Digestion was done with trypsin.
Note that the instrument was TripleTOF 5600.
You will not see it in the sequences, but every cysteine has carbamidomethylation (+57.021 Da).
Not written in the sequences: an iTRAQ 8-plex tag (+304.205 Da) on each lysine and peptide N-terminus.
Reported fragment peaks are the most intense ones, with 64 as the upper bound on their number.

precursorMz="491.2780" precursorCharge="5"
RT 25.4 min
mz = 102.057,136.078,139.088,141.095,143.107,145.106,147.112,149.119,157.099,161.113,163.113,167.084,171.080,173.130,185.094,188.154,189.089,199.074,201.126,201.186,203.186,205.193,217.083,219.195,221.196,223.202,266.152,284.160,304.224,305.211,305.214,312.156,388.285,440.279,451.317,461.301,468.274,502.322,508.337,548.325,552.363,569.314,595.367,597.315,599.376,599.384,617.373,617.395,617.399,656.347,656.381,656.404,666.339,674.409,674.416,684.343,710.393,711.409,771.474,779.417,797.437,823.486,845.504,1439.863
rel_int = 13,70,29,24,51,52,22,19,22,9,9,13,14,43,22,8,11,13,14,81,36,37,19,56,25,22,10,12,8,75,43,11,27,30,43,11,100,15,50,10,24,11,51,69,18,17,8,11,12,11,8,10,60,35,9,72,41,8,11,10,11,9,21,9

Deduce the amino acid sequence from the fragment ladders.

The precursor at m/z 491.2780 with charge 5+ has a neutral mass of 2451.354 Da.

y series, C-terminal end first, starting from the mass of water plus a proton (19.018):
y1 451.317: +432.299 = K(+304.21)
y2 508.337: +57.020 = G
y3 595.367: +87.030 = S
y4 710.393: +115.026 = D
y5 823.486: +113.093 = L/I
y? 1439.863: +616.377 = an unread stretch
Gap from the last y ion to MH+: 1012.50 = an unread stretch

b series, read from the N-terminus, starting from a proton (1.007):
b1 468.274: +467.267 = Y with the terminal +304.21
b2 597.315: +129.041 = E
b3 684.343: +87.028 = S
b4 797.437: +113.094 = L/I

Between the cleavages of b 797.437 and y 1439.863, by the precursor mass: 216.07 = a gap, perhaps D + T, or E + S

Partial sequence: YESL[216.07 Da][616.377 Da]LDSGK. Leu and Ile weigh the same, so both are written L.

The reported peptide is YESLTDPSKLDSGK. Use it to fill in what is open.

TD weighs 216.075, for the gap of 216.07.
PSK[+304.2054] weighs 616.385, for the gap of 616.377.
Whole peptide: calculated 2451.362 Da, measured 2451.354.

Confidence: 99%
Matched peaks: b(1) at 468.274 | tag ion at 305.211 | b(3) at 684.343 | Imm-Y at 136.078 | b(2) at 597.315 | b(3)-H2O at 666.339 | y(3) at 595.367 | y(2) at 508.337 | y(1) at 451.317 | y(4) at 710.393 | a(1) at 440.279 | internal PSKLD at 845.504 | a(3) at 656.347 | b(4) at 797.437 | a(2) at 569.314 | b(4)-H2O at 779.417 | y(5) at 823.486 | y(8) at 1439.863